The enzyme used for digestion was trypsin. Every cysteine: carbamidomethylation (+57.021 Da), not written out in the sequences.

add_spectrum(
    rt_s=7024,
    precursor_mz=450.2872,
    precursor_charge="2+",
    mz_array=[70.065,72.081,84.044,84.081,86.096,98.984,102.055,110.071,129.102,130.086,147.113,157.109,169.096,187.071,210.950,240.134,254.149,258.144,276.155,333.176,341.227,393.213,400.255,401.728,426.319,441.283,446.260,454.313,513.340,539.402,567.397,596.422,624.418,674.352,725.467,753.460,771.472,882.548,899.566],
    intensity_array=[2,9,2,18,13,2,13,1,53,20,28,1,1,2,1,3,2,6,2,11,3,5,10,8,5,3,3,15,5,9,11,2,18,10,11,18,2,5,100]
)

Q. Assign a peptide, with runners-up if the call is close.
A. RAIIIGEK - almost certain

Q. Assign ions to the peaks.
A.
84.044 → immonium E-H2O
84.081 → immonium K-NH3
86.096 → immonium L/I
102.055 → immonium E
129.102 → y1-H2O
130.086 → y1-NH3
147.113 → y1
258.144 → y2-H2O
276.155 → y2
333.176 → y3
341.227 → b3
426.319 → a4
441.283 → prec-H2O²⁺
446.260 → y4
454.313 → b4
539.402 → a5
567.397 → b5
596.422 → a6
624.418 → b6
725.467 → a7
753.460 → b7
899.566 → prec

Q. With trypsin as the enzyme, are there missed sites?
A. The number of missed sites is 1: after R1.

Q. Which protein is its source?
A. Peptidase S41 (B0X56_03870, A0ABD6QXG8, Helicobacter pylori), residues 319 to 326 (shared; other genes: 18).

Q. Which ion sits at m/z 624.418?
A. Peak m/z 624.418 -> b6: the first 6 residues (RAIIIG), charge 1+.

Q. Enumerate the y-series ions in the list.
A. y1, y2, y3 and y4.